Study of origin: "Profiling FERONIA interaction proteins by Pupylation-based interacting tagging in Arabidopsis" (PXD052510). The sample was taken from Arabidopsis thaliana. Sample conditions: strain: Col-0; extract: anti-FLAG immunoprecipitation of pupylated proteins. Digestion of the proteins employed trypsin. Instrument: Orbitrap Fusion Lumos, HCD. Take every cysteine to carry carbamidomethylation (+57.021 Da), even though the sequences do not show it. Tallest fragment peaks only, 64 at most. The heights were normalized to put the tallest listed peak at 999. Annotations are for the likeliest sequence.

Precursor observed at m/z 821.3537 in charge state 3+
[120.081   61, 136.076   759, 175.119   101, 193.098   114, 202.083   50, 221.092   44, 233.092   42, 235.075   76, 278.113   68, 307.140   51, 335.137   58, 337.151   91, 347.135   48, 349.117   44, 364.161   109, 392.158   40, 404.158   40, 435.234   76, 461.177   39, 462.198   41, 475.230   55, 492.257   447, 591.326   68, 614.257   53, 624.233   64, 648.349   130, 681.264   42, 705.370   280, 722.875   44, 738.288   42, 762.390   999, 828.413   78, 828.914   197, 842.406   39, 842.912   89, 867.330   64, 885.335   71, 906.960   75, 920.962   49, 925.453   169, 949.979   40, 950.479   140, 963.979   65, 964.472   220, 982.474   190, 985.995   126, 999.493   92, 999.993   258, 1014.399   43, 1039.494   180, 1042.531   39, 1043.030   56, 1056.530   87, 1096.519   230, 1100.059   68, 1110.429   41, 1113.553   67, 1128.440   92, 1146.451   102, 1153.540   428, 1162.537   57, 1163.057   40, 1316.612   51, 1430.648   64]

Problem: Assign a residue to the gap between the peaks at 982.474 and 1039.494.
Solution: Observed difference: 57.020. Matching residue: glycine (G). Residue mass: 57.021.

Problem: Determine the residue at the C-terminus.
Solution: R, that is, arginine.

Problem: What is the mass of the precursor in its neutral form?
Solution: 2461.039 Da, calculated as (m/z − 1.00728) × 3.

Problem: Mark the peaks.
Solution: 120.08 = imm. F; 136.08 = imm. Y; 175.12 = y1+; 193.10 = internal GY-CO; 202.08 = b3+; 221.09 = internal GY; 278.11 = internal GGY; 335.14 = internal GGYG; 347.14 = b4-H2O+; 404.16 = b5-H2O+; 435.23 = y3+; 461.18 = b6-H2O+; 475.23 = y4-NH3+; 492.26 = y4+; 591.33 = y5+; 648.35 = y6+; 681.26 = b8-H2O+; 705.37 = y7+; 738.29 = b9-H2O+; 762.39 = y8+; 867.33 = b10-H2O+; 885.34 = b10+; 925.45 = y9+; 982.47 = y10+; 1014.40 = b11-H2O+; 1039.49 = y11+; 1096.52 = y12+; 1128.44 = b13-H2O+; 1146.45 = b13+; 1153.54 = y13+; 1316.61 = y14+; 1430.65 = y16+

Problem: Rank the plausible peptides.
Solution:
1) SGGYGGYGGEFGGYGGGGYGGGVGPYR, probability 99%

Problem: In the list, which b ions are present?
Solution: b3, b10 and b13.